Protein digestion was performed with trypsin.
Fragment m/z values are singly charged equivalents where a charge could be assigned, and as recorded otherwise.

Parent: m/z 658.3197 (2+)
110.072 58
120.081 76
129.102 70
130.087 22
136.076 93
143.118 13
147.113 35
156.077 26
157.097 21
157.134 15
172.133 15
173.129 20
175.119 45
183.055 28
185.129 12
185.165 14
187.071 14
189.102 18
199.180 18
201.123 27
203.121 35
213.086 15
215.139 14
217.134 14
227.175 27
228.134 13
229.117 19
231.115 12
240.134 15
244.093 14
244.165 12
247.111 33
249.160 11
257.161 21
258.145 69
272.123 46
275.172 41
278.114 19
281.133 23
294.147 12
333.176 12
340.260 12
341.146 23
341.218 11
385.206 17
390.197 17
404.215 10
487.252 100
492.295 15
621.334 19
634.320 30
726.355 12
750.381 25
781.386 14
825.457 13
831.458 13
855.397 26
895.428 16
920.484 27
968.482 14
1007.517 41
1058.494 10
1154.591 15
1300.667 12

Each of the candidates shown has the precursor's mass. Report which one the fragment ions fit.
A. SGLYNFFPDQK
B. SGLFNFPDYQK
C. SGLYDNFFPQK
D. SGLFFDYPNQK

Option A, SGLYNFFPDQK. Per candidate, the matched b and y ions number 9 for A, 4 for B, 5 for C and 4 for D.

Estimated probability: 99%
Peak annotations: 147.113 -> y1; 275.172 -> y2; 390.197 -> y3; 487.252 -> y4; 634.320 -> y5; 781.386 -> y6; 895.428 -> y7; 1058.494 -> y8; 258.145 -> b3; 129.102 -> y1-18; 130.087 -> y1-17; 257.161 -> y2-18; 240.134 -> b3-18; 341.146 -> PDQ internal; 120.081 -> immonium F; 136.076 -> immonium Y